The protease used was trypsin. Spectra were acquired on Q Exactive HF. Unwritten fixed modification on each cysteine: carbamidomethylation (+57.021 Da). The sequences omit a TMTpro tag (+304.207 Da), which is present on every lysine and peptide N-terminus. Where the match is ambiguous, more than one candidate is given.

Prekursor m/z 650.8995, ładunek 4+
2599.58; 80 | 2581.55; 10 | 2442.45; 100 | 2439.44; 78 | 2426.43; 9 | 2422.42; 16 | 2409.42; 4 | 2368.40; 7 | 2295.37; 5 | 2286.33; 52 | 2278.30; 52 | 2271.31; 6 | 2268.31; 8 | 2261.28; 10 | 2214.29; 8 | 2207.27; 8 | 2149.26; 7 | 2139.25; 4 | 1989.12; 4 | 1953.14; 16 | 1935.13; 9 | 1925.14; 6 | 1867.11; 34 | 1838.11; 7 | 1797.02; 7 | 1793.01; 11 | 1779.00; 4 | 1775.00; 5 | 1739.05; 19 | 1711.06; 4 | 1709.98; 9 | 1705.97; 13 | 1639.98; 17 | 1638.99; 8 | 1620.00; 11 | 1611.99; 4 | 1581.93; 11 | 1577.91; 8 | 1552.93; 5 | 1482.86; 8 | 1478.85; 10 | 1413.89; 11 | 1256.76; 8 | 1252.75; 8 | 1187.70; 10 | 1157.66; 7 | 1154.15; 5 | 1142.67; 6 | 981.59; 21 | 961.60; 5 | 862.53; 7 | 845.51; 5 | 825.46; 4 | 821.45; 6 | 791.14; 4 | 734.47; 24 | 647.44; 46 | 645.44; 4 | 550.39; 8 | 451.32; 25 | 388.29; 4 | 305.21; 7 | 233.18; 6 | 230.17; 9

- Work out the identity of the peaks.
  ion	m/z
y(1)	451.32
y(2)	550.39
y(3)	647.44
y(4)	734.47
y(5)	862.53
y(6)	961.60
y(8)	1187.70
y(9)	1620.00
b(3)	981.59
b(4)	1413.89
b(6)	1639.98
b(7)	1739.05
b(8)	1867.11
y(5)-NH3	845.51
a(6)	1611.99
a(7)	1711.06
intact tag	305.21

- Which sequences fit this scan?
  KEDKPEVQSPVK
Certainty: secure